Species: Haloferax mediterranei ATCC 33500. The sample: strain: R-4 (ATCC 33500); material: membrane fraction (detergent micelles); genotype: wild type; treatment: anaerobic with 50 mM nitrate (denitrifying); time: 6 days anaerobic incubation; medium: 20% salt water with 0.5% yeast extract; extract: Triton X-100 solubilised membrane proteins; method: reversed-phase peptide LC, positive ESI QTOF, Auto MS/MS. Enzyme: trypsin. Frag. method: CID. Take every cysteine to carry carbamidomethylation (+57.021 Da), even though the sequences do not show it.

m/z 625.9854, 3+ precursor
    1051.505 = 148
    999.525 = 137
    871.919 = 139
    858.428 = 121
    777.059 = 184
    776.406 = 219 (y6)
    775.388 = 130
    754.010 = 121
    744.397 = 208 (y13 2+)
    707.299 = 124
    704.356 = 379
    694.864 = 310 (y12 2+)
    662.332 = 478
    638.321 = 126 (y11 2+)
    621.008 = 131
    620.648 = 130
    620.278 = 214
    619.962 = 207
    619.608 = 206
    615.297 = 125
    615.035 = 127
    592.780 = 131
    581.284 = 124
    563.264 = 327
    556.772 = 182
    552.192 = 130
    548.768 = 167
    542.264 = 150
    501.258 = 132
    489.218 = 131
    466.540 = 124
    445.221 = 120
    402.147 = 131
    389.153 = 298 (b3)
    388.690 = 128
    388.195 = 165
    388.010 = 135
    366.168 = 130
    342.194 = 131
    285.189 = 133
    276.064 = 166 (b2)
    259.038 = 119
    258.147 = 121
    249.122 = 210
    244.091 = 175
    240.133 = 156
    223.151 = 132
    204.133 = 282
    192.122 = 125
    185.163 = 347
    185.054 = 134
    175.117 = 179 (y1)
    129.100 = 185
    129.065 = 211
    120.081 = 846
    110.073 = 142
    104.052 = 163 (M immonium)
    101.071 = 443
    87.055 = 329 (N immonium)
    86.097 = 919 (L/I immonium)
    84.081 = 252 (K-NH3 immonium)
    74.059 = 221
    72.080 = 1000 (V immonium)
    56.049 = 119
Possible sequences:
- CDLVIEAAVENMDIKR - 90%
Molecular formula: C78H134N22O27S2 | Monoisotopic mass: 1874.9230 Da | Precursor mass error: +6.0 ppm | Intensity explained: 30% | Bonds covered: 6 of 15 | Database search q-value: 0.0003 | Protein: 3-hydroxyacyl-CoA dehydrogenase (hbd1, I3R4Q6) | Position in protein: 87-102 | Taxon: Haloferax mediterranei